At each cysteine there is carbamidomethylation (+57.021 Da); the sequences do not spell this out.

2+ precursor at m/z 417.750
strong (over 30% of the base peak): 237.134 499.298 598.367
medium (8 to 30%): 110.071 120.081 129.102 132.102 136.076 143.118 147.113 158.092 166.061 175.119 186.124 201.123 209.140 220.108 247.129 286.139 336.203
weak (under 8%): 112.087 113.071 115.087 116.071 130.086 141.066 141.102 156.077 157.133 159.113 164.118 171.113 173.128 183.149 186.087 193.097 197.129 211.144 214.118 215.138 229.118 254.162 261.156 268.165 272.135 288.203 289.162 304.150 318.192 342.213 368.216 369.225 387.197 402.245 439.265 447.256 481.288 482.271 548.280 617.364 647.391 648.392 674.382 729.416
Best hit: VHVPLGGR
Estimated confidence: very strong, 99%
Modifications: none | Calculated mass: 833.4872 Da | Matched intensity: 58% | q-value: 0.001 | Source protein: Sodium-driven chloride bicarbonate exchanger (SLC4A10, Q32LP4) | Protein's organism: Bos taurus | Order not fixed by the main ion series: none
Fragment matches:
110.071	imm(H)
112.087	imm(R-NH3)
143.118	int(LG-CO)
158.092	y1-NH3
171.113	int(LG)
175.119	y1
183.149	int(PL-CO)
197.129	int(VP)
209.140	a2
211.144	int(PL)
237.134	b2
268.165	int(PLG)
272.135	y3-NH3
289.162	y3
318.192	b3-H2O
336.203	b3
368.216	y7^2
402.245	y4
482.271	y5-NH3
499.298	y5
598.367	y6

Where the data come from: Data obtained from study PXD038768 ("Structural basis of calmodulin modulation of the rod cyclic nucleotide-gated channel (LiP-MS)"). Sample source (organism): Bos taurus. Recorded for this sample: material: rod outer segment membranes. The peptides result from digestion with trypsin. For these measurements the instrument was Orbitrap Exploris 480 and fragmentation was done by HCD.